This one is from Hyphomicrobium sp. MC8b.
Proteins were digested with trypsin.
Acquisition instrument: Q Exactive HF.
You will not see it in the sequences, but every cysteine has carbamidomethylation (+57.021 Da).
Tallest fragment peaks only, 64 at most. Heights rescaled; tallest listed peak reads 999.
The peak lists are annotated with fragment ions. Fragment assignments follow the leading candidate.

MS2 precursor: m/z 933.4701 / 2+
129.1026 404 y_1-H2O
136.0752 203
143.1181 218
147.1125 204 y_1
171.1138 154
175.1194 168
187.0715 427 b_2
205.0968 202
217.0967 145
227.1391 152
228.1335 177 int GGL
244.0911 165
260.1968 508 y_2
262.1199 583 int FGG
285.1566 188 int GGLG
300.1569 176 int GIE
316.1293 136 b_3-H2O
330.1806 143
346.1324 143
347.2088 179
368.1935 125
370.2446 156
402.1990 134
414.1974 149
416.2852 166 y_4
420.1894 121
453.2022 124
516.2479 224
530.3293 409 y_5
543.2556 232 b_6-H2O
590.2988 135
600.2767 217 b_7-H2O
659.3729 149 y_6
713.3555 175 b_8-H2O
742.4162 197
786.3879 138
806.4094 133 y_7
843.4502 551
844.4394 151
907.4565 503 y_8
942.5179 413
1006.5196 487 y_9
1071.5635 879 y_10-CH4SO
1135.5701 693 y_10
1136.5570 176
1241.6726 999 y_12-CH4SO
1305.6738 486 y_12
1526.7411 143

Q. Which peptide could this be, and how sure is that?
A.
  GEFGGLGIEVTM[Oxidation]ENGVIK | confident, 99%

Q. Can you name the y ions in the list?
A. y1, y2, y4, y5, y6, y7, y8, y9, y10 and y12.

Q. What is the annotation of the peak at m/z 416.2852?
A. m/z 416.2852 is due to y_4, that is, the last 4 residues (GVIK), charge 1+.

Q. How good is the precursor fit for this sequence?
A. The m/z should be 933.4693 in theory, so the error is +0.8 ppm.